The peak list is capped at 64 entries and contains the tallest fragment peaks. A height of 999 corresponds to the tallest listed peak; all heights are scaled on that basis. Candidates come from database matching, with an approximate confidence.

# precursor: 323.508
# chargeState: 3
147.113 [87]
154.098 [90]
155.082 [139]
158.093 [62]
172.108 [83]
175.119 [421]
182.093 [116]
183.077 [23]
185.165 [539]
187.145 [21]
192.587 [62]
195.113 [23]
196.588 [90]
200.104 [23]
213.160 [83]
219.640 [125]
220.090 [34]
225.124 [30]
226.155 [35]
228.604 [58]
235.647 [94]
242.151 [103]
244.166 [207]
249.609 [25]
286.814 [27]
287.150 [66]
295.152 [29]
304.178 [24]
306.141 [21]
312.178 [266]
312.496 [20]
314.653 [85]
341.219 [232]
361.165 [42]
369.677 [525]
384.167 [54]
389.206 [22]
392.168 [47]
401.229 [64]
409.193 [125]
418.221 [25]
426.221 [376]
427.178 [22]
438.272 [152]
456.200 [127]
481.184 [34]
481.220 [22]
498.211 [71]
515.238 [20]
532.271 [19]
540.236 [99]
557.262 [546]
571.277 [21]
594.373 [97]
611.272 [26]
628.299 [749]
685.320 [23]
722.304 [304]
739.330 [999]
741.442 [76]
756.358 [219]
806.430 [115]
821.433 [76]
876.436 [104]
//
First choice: VIQAMNHR, high, 99%
Modified residues: none | Monoisotopic mass: 967.5022 Da | Explained intensity: 60% | Cleavages seen: 6 of 7 | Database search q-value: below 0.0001 | From protein: DnaJ heat shock protein family (Hsp40) member C13 (Dnajc13, D4AFX7) | Taxon: Mus musculus | Observed mass: 967.502 Da
Fragment annotation:
| m/z | ion |
|---|---|
| 158.093 | y1-NH3 |
| 172.108 | internal-QA-CO |
| 175.119 | y1 |
| 185.165 | a2 |
| 200.104 | internal-QA |
| 213.160 | b2 |
| 242.151 | internal-IQ |
| 295.152 | y2-NH3 |
| 306.141 | y5-NH3++ |
| 312.178 | y2 |
| 314.653 | y5++ |
| 341.219 | b3 |
| 409.193 | y3-NH3 |
| 426.221 | y3 |
| 540.236 | y4-NH3 |
| 557.262 | y4 |
| 611.272 | y5-NH3 |
| 628.299 | y5 |
| 739.330 | y6-NH3 |
| 756.358 | y6 |

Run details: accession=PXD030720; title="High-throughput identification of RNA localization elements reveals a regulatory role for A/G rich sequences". The sample material stems from Mus musculus. Sample details: material: RNA pull-down eluate from differentiated neuronal cell lysate; extract: desthiobiotinylated RNA affinity purification. The proteins had been digested by trypsin. Instrument: Q Exactive HF. Processing: isotope clusters collapsed and converted to charge 1; other peaks left as measured.